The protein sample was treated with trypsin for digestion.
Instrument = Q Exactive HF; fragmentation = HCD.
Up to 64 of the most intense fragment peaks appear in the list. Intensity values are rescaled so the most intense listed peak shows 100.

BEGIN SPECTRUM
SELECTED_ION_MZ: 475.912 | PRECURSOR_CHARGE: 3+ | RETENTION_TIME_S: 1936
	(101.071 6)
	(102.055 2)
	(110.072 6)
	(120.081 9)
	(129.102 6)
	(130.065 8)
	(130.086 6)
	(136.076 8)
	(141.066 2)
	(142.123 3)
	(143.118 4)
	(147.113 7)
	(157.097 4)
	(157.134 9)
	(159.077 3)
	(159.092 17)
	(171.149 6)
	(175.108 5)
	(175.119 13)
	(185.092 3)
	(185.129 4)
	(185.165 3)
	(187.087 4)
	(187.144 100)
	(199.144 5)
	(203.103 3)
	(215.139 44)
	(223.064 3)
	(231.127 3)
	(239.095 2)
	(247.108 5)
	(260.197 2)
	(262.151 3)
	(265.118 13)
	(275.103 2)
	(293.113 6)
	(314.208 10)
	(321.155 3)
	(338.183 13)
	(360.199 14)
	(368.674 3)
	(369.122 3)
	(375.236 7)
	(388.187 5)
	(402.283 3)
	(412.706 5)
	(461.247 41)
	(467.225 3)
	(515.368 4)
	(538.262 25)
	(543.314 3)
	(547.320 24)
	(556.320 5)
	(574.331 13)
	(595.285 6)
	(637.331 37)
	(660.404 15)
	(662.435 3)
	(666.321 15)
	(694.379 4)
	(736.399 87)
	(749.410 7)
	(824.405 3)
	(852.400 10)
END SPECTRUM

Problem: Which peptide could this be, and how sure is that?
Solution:
- ALSHADAWLTGQR - near certain, 99%

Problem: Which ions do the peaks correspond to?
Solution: [(461.247, "y4"), (159.092, "imm(W)"), (666.321, "b7"), (360.199, "y3"), (574.331, "y5"), (175.119, "y1"), (338.183, "internal LSH"), (852.400, "b8"), (157.134, "a2"), (101.071, "imm(Q)"), (595.285, "b6"), (110.072, "imm(H)"), (556.320, "y5-H2O"), (185.129, "b2"), (824.405, "a8"), (231.127, "y4 2+")]

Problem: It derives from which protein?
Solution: Adenosine 5'-phosphosulfate reductase (cysH, Q0K7E8), residues 159 to 171.

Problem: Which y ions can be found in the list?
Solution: y1, y3, y4 and y5.

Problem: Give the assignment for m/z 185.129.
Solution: m/z 185.129 corresponds to b2, i.e. the first 2 residues (AL), charge 1+.

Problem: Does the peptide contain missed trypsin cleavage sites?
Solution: Zero missed sites.